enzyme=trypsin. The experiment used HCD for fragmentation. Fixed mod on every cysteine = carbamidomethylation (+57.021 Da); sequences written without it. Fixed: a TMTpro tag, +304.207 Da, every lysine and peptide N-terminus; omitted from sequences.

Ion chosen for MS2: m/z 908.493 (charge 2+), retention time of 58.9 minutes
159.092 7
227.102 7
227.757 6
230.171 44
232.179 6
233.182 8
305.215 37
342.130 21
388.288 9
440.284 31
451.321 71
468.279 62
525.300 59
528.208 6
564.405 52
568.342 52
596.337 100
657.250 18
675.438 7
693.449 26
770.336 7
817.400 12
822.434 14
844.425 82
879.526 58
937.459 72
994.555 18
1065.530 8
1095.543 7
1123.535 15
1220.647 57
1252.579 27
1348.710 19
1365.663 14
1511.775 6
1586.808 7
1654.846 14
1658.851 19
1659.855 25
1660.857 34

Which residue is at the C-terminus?
Lysine [K].

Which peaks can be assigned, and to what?
451.32: y1
564.41: y2
693.45: y3
879.53: y4
994.56: y5
1220.65: y7
1348.71: y9
468.28: b1
525.30: b2
596.34: b3
822.43: b5
937.46: b6
1123.54: b7
1252.58: b8
1365.66: b9
675.44: y3-H2O
440.28: a1
568.34: a3
1095.54: a7
227.10: internal PE
342.13: internal PED
528.21: internal PEDW
657.25: internal PEDWE
770.34: internal PEDWEL
159.09: immonium W
305.22: cleaved tag

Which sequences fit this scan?
YGAPEDWELK
Estimated confidence: near certain